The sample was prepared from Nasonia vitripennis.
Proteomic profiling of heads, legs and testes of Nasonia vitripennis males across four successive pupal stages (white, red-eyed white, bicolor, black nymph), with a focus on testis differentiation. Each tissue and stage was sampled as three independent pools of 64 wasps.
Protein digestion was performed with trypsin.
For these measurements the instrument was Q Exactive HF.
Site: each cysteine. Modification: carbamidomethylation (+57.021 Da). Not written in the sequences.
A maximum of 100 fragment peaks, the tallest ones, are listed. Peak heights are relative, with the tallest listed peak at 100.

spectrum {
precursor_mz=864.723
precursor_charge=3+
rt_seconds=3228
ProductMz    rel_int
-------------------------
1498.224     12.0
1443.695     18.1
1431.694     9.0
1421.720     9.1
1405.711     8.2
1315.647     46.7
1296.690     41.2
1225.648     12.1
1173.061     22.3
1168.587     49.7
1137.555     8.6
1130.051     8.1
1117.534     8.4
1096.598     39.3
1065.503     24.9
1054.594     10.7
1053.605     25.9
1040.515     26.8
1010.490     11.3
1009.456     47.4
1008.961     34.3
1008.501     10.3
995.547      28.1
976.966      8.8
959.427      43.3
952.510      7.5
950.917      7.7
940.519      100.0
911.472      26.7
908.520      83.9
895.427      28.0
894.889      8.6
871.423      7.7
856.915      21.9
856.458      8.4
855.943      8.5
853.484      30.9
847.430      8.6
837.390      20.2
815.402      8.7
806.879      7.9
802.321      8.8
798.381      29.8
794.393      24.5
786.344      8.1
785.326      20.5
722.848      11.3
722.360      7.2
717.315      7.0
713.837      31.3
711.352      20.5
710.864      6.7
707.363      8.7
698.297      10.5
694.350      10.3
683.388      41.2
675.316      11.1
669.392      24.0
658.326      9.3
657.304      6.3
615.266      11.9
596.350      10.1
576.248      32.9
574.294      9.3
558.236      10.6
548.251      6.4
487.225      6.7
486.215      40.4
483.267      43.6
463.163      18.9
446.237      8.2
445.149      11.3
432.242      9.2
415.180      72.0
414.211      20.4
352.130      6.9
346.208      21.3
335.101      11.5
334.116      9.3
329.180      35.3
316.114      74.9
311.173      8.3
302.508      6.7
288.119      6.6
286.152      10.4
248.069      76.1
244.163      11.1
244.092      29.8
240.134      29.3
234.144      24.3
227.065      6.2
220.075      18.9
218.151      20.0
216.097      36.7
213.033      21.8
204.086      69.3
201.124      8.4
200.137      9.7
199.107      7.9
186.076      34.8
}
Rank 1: SCSQLVEDNEDM[Oxidation]DISGLSLHQAK (0.99)
Elemental formula: C104H170N30O43S2
Calculated mass: 2591.1479 Da
Intensity explained: 36%
Residues the ladder does not order: S1-C2, E7-D8, N9-D13, G16-L17, A22-K23
Peak identities: 218.151 [y2 +AK], 346.208 [y3 +Q], 483.267 [y4 +H], 596.350 [y5 +L], 683.388 [y6 +S], 853.484 [y8 +GL], 940.519 [y9 +S], 1053.605 [y10 +I], 837.390 [y15^2], 959.427 [y17^2 +ED], 1008.961 [y18^2 +V], 1065.503 [y19^2 +L], 1173.061 [y21^2 +SQ], 248.069 [b2 +SC], 335.101 [b3 +S], 463.163 [b4 +Q], 576.248 [b5 +L], 675.316 [b6 +V], 200.137 [y2-H2O], 201.124 [y2-NH3], 329.180 [y3-NH3], 950.917 [y17-NH3^2], 976.966 [y18-CH4SO^2], 445.149 [b4-H2O], 558.236 [b5-H2O], 657.304 [b6-H2O], 786.344 [b7-H2O], 220.075 [a2], 548.251 [a5], 1009.456 [y18^2 M+1]